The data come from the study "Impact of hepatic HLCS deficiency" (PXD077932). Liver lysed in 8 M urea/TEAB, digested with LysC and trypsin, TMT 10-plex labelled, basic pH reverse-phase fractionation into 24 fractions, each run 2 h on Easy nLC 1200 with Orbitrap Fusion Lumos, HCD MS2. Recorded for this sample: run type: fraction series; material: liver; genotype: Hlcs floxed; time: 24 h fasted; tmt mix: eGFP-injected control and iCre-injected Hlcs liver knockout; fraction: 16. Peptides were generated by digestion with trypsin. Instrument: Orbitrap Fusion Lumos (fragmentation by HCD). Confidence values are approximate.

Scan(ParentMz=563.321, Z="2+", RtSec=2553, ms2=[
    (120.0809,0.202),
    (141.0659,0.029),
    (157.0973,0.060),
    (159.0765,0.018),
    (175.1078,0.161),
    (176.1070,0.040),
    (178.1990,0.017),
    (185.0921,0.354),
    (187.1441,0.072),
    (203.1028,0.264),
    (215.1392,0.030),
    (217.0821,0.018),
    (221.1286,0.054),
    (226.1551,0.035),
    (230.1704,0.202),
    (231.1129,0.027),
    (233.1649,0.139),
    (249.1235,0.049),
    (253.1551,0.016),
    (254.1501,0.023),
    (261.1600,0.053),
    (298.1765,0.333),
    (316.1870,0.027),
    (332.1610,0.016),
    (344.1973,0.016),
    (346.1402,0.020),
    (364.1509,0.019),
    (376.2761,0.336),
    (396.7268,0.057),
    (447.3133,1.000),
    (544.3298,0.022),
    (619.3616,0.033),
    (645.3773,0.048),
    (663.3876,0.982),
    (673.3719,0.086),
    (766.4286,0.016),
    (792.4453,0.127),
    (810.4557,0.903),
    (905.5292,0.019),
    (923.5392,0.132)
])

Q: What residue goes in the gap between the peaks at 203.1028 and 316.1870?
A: The gap equals 113.0842 and corresponds to leucine or isoleucine (L/I), which has a residue mass of 113.0841.

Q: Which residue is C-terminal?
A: Residue: lysine (K).

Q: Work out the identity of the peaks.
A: [(376.2761, "y1+ +K(+229.16)"), (447.3133, "y2+ +A"), (663.3876, "y4+ +TD"), (810.4557, "y5+ +F"), (923.5392, "y6+ +I"), (203.1028, "b2+ +TT"), (316.1870, "b3+ +I"), (544.3298, "y3-H2O+"), (645.3773, "y4-H2O+"), (792.4453, "y5-H2O+"), (396.7268, "y5-H2O++"), (905.5292, "y6-H2O+"), (185.0921, "b2-H2O+"), (298.1765, "b3-H2O+"), (175.1078, "a2+"), (187.1441, "int. TI-CO"), (215.1392, "int. TI"), (217.0821, "int. TD"), (221.1286, "int. FT-CO"), (231.1129, "int. FT-H2O"), (233.1649, "int. IF-CO"), (249.1235, "int. FT"), (261.1600, "int. IF"), (346.1402, "int. FTD-H2O"), (364.1509, "int. FTD"), (120.0809, "Imm-F"), (230.1704, "tag ion")]

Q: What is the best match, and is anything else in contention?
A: {"TTIFTDAK(+229.16)": "firm"}

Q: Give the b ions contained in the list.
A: b2 and b3.

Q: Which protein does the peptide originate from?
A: Elongin-B (Elob, P62869), residues 12 to 19; it is shared, with other genes numbering 1.

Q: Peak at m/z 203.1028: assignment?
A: Ion: b2+. m/z: 203.1028. Corresponds to the first 2 residues (TT), charge 1+.

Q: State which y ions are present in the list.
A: y1, y2, y4, y5 and y6.